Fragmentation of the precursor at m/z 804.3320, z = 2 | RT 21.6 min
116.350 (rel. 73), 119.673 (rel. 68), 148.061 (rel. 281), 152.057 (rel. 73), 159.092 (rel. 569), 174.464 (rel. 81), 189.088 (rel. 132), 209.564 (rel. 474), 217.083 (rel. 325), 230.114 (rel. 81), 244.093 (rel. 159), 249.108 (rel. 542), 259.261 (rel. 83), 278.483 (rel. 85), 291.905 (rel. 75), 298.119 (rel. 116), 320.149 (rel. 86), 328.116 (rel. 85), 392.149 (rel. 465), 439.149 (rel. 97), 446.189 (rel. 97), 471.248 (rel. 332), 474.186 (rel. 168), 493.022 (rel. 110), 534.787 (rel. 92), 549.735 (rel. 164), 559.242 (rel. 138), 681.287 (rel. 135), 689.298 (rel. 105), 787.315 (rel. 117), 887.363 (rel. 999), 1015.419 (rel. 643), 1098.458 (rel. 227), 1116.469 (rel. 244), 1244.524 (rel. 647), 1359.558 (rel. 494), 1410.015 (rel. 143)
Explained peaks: y1 (148.061), Imm-W (159.092), int DT-CO (189.088), int DT (217.083), int QT (230.114), int DQ (244.093), y2 (249.108), b2-NH3 (298.119), int TQDT (446.189), b3 (471.248), y4-H2O (474.186), b9-H2O++ (549.735), b7 (887.363), b8 (1015.419), b9-H2O (1098.458), b9 (1116.469), b10 (1244.524), b11 (1359.558)
Sequences that fit:
1. WQRDGEDQTQDTE: 0.99
Elemental formula: C64H94N20O29
Calculated monoisotopic mass: 1606.6496 Da
Precursor mass error: -0.1 ppm
Matched intensity: 71%
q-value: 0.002
Precursor neutral mass: 1606.649 Da

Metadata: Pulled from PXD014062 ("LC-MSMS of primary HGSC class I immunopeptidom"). Origin (species): Homo sapiens. Conditions of this sample: material: ovarian tumor tissue; clinical group: high-grade serous ovarian carcinoma; extract: MHC class I immunoprecipitated peptides (W6/32). Peptides analyzed as is, no protease digest. Mass spectrometer: Q Exactive HF.